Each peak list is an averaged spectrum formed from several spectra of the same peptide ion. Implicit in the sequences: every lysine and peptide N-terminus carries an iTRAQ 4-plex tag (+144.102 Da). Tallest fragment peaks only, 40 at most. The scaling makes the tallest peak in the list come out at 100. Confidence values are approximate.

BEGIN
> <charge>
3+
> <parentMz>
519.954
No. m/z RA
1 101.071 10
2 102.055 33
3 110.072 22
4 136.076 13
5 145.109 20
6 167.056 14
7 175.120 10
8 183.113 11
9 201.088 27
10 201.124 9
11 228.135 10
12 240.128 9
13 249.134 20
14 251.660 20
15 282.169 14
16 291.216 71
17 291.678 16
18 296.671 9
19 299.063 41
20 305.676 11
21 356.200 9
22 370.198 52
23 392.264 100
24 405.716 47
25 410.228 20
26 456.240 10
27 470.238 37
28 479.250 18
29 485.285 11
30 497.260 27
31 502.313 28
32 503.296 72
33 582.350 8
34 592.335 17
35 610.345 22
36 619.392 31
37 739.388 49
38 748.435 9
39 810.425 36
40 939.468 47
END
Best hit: HQSLEAEVQTK (99%)
Mods: only the fixed ones | Molecular formula: C61[13C]6H112N18[15N]2O22 | Backbone bonds with an ion: 9 of 10
Peak identities: 291.216 = y1, 392.264 = y2, 619.392 = y4, 748.435 = y5, 282.169 = b1, 410.228 = b2, 497.260 = b3, 249.134 = b3(2+), 610.345 = b4, 305.676 = b4(2+), 739.388 = b5, 370.198 = b5(2+), 810.425 = b6, 405.716 = b6(2+), 939.468 = b7, 470.238 = b7(2+), 502.313 = y3-H2O, 503.296 = y3-NH3, 251.660 = y3-H2O(2+), 479.250 = b3-H2O, 240.128 = b3-H2O(2+), 592.335 = b4-H2O, 296.671 = b4-H2O(2+), 582.350 = a4, 183.113 = internal-SL-H2O, 201.088 = internal-EA, 201.124 = internal-SL, 228.135 = internal-VQ, 101.071 = immonium Q, 102.055 = immonium E, 110.072 = immonium H, 145.109 = whole tag

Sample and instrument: The material is from Plasmodium falciparum. MS2 fragmentation method: HCD.